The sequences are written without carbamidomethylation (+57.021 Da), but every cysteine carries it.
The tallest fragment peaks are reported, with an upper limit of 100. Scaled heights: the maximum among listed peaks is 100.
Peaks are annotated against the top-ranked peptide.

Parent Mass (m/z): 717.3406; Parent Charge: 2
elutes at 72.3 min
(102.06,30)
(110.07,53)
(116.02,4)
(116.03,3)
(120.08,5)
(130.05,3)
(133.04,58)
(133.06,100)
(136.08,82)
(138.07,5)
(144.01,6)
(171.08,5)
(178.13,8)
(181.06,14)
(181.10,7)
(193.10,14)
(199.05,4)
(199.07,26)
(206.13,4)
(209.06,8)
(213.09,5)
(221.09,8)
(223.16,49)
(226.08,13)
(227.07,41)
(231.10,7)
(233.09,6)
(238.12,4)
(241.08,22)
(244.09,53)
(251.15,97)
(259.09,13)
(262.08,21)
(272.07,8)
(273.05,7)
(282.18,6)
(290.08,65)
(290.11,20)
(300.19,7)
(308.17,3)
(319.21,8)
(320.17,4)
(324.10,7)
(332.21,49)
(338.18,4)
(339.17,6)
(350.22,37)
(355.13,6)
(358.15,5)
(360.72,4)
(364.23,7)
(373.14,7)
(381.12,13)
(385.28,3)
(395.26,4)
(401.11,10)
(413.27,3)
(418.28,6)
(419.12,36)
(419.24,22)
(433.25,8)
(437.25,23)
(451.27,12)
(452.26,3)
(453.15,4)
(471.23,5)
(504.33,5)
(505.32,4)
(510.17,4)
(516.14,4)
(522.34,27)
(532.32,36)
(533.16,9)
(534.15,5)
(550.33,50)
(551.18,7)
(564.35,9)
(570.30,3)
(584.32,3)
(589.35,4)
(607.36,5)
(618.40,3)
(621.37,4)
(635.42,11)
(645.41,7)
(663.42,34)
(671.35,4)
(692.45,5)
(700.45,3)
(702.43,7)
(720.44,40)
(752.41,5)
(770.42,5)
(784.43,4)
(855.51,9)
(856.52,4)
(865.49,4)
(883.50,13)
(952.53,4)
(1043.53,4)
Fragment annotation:
y1 +N: 133.06
y4 +CEE: 551.18
b2 +HL: 251.15
b3 +V: 350.22
b4 +S: 437.25
b5 +L: 550.33
b6 +I: 663.42
b7 +G: 720.44
b7^2: 360.72
b8 +Y: 883.50
b9 +C: 1043.53
y1-NH3: 116.03
y2-H2O: 244.09
y3-H2O: 373.14
y4-H2O: 533.16
y4-NH3: 534.15
b4-H2O: 419.24
b5-H2O: 532.32
b6-H2O: 645.41
b7-H2O: 702.43
b8-H2O: 865.49
b8-H2O^2: 433.25
a2: 223.16
a5: 522.34
a6: 635.42
a7: 692.45
a8: 855.51
internal GY-CO: 193.10
internal GY: 221.09
internal EE-CO: 231.10
internal EE-H2O: 241.08
internal EE: 259.09
internal CE-H2O: 272.07
internal LVS-H2O: 282.18
internal CE: 290.08
internal LVS: 300.19
internal YC: 324.10
internal GYC: 381.12
internal CEE-H2O: 401.11
internal LVSL: 413.27
internal CEE: 419.12
internal YCE: 453.15
internal GYCE: 510.17
Imm-E: 102.06
Imm-H: 110.07
Imm-C(cam): 133.04
Imm-Y: 136.08
Candidates, best first:
1. HLVSLIGYCEEN, probability 99%
Formula: C62H96N16O21S; Calculated monoisotopic mass: 1432.6657 Da; Precursor mass error: +0.7 ppm; Share of listed intensity explained: 73%; Cleavages seen: 9 of 11; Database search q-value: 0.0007; Observed mass: 1432.667 Da; Stretches of unproven order: H1-L2

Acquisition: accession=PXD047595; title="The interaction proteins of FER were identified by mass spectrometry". The biological source of the sample is Arabidopsis thaliana. Sample details: genotype: FER-GFP transgenic; treatment: FER-GFP pull-down. The digesting enzyme was trypsin. Note that the data were acquired on Q Exactive Plus with HCD fragmentation.